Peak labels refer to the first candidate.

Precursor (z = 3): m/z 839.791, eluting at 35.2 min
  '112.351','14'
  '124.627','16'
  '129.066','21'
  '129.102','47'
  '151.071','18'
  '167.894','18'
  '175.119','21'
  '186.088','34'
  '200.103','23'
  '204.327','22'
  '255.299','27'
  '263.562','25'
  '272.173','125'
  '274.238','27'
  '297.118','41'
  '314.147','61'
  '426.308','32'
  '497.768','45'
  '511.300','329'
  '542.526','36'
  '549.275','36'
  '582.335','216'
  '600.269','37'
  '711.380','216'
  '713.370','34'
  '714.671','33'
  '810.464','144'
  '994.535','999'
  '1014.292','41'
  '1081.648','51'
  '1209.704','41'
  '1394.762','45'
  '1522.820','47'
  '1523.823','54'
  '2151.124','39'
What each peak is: y1 175.12; y2 272.17; y5 511.30; y6 582.34; y7 711.38; y10 994.54; y10++ 497.77; b4 426.31; b11 1081.65; b12 1209.70; b15 1394.76; b16 1522.82; GA internal 129.07; QG internal 186.09; AQ internal 200.10; QGQ internal 314.15; b16 isotope 1523.82
Matches:
- KILAAQGQLSAQGGAQPSVEAPAAPR picked at isotope +1 (0.85)
- KILAAQGQLSAQGGAQ[Deamidated]PSVEAPAAPR (0.05)
A deamidated peptide is hard to tell from a heavier isotope of the unmodified one.
Modified residues: none | Chemical formula: C108H182N34O35 | Explained intensity: 78% | Bond coverage: 10 of 25 | Order taken from the database: K1-A4, A5-A11, G13-A15, P17-V19, P22-A24

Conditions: The sample derives from Homo sapiens. The proteins had been digested by trypsin. How were the ions fragmented? By HCD.